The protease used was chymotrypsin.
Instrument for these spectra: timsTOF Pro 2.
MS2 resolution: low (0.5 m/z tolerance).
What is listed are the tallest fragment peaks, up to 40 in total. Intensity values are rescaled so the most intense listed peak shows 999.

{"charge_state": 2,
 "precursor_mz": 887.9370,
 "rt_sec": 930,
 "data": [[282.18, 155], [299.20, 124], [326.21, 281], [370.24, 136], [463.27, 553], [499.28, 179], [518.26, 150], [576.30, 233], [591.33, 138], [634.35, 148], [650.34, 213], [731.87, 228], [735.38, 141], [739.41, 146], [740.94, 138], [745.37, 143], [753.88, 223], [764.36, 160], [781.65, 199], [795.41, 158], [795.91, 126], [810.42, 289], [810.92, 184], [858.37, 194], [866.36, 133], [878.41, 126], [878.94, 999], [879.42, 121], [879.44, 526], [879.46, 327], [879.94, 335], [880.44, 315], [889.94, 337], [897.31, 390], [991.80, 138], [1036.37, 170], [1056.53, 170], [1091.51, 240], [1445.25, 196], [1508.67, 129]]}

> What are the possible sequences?
EGIQAGKELEEQHGIH
Confidence: 99%

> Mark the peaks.
326.21 [y3], 463.27 [y4], 591.33 [y5], 1091.51 [y9], 499.28 [b5], 753.88 [b14++], 810.42 [b15++], 282.18 [b3-H2O], 795.41 [b8-H2O], 878.94 [precursor-H2O++]

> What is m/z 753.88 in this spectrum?
Identity of m/z 753.88: b14++ - the first 14 residues (EGIQAGKELEEQHG), charge 2+.